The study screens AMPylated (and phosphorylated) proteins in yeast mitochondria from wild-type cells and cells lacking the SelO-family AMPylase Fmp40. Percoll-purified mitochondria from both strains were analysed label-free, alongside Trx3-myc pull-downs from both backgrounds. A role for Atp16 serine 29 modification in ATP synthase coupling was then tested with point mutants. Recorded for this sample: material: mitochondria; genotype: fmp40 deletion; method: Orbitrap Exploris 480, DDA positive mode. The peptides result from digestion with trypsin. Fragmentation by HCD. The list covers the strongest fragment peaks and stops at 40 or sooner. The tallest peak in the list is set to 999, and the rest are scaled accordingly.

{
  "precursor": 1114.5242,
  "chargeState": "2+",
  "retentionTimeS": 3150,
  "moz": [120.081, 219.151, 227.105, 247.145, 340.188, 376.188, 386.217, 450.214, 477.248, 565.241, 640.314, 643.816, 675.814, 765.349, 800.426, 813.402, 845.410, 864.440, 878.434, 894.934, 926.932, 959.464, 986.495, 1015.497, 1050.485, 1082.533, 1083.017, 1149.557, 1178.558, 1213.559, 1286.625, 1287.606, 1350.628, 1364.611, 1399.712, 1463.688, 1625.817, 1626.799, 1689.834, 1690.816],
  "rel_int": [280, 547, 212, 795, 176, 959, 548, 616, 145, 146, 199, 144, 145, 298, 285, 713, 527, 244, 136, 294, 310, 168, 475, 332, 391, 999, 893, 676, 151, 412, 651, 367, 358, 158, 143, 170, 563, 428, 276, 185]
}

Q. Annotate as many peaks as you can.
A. 450.214: y4; 565.241: y5; 864.440: y8; 1050.485: y10; 1213.559: y11; 1350.628: y12; 675.814: y12²⁺; 845.410: y15²⁺; 926.932: y16²⁺; 247.145: b2; 376.188: b3; 765.349: b6; 878.434: b7; 1015.497: b8; 1178.558: b9; 1364.611: b11; 1463.688: b12; 386.217: y4-CH4SO; 800.426: y8-CH4SO; 986.495: y10-CH4SO; 1149.557: y11-CH4SO; 1286.625: y12-CH4SO; 643.816: y12-CH4SO²⁺; 1399.712: y13-CH4SO; 813.402: y15-CH4SO²⁺; 894.934: y16-CH4SO²⁺; 219.151: a2; 1082.533: p-CH4SO²⁺; 227.105: PE internal; 340.188: PEL internal; 477.248: PELH internal; 640.314: PELHY internal; 120.081: Imm-F

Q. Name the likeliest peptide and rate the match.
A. FVEYPELHYADVTVDAGM[+15.9949]R
Assignment confidence: 99%